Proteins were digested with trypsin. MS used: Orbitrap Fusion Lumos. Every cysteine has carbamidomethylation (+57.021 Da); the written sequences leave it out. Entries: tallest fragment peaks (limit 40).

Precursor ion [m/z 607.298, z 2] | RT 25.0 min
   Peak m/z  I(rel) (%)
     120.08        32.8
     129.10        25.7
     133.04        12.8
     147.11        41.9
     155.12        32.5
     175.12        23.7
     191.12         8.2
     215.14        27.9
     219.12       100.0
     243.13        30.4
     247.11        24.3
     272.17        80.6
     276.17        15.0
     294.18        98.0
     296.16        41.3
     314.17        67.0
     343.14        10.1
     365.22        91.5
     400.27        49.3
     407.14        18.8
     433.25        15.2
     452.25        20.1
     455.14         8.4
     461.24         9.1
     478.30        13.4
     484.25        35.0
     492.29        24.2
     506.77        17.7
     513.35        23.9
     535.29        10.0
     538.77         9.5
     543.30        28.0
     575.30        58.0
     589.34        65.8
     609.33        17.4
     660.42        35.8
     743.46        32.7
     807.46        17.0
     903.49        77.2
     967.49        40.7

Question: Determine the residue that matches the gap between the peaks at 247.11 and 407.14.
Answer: Delta = 160.03; match: cysteine (C) with carbamidomethylation (residue mass 160.03).

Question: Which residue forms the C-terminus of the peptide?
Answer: Arginine, R.

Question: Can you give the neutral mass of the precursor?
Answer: It comes to 1212.581 Da, via (m/z − 1.00728) × 2.

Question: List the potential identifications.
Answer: M(+15.99)VCM(+15.99)FIKPR - 99%

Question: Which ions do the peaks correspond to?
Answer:
m/z 120.08: imm. F
m/z 133.04: imm. C(cam)
m/z 175.12: y1
m/z 219.12: a2
m/z 247.11: b2
m/z 272.17: y2
m/z 343.14: b3-CH4SO
m/z 400.27: y3
m/z 407.14: b3
m/z 452.25: y7-CH4SO²⁺
m/z 455.14: int(CM(+15.99)F)
m/z 484.25: y7²⁺
m/z 513.35: y4
m/z 575.30: precursor-CH4SO²⁺
m/z 660.42: y5
m/z 743.46: y6-CH4SO
m/z 807.46: y6
m/z 903.49: y7-CH4SO
m/z 967.49: y7

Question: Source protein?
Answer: Na+/Pi-cotransporter (CTM53_05810, A0A0S3UJX0), residues 327 to 335; the same sequence is also encoded elsewhere (other genes: 6).

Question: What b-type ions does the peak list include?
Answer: b2 and b3.